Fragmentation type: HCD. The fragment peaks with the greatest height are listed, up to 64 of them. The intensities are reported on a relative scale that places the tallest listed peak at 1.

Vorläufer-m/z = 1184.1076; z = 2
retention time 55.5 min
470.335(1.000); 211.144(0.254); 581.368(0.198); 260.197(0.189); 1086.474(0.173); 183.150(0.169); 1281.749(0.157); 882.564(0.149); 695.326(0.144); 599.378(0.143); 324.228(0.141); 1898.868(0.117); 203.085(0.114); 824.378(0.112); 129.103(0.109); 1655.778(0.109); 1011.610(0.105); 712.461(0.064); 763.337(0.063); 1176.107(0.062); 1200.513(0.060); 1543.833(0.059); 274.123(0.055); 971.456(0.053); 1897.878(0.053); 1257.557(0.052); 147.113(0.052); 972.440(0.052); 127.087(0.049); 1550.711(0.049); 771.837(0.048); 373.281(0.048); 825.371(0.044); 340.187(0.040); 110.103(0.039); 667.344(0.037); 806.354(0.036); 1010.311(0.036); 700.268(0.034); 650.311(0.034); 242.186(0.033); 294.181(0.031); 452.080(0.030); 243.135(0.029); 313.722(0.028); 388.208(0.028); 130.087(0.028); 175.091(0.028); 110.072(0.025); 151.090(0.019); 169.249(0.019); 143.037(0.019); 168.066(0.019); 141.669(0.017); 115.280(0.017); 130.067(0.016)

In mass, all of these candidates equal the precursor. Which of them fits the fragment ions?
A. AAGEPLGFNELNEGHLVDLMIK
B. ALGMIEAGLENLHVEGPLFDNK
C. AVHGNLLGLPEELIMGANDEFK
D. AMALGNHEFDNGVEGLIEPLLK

The answer is D.

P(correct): 99%
Labelled peaks: imm. H at 110.072 | y1-H2O at 129.103 | y1-NH3 at 130.087 | y1 at 147.113 | a2 at 175.091 | int(PL-CO) at 183.150 | b2 at 203.085 | int(PL) at 211.144 | y2-H2O at 242.186 | int(IE) at 243.135 | y2 at 260.197 | b3 at 274.123 | int(PLL) at 324.228 | int(IEP) at 340.187 | y3 at 373.281 | y4 at 470.335 | y5-H2O at 581.368 | y5 at 599.378 | b7 at 695.326 | y6 at 712.461 | b15++ at 771.837 | b8-H2O at 806.354 | b8 at 824.378 | y8 at 882.564 | b9 at 971.456 | y9 at 1011.610 | b10 at 1086.474 | b11 at 1200.513 | y12 at 1281.749 | y14 at 1543.833 | b18 at 1897.878 | b18 isotope at 1898.868